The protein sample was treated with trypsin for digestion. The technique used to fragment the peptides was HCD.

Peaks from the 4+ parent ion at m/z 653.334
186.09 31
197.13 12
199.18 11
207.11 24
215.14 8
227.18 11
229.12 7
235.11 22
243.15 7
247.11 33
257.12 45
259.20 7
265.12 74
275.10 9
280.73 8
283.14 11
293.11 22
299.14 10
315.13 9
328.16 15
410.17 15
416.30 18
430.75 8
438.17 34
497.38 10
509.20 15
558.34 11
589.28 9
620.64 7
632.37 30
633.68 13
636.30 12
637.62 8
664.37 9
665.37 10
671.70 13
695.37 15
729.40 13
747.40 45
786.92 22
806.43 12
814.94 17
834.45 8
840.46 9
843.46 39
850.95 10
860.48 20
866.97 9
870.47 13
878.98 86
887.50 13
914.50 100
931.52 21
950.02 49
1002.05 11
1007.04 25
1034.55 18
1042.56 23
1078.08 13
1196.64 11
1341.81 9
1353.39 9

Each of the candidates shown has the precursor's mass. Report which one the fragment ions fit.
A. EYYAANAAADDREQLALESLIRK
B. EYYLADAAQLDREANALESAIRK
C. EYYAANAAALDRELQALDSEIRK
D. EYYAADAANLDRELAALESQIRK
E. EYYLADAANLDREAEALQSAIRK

Final answer: C, EYYAANAAALDRELQALDSEIRK.

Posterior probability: 0.99
Fragment matches:
186.09 int AN
207.11 int YA-CO
229.12 int LD
235.11 int YA
257.12 int AAN
265.12 a2+
275.10 b2-H2O+
293.11 b2+
328.16 int AANA
416.30 y3+
430.75 y7++
438.17 b3-H2O+
509.20 b4-H2O+
632.37 y5+
633.68 y17+++
671.70 y18+++
695.37 y19+++
729.40 y12++
747.40 y6+
786.92 y13++
834.45 y14-H2O++
843.46 y14++
860.48 y7+
870.47 y15-NH3++
878.98 y15++
914.50 y16++
931.52 y8+
950.02 y17++
1007.04 y18++
1042.56 y19++
1078.08 y20++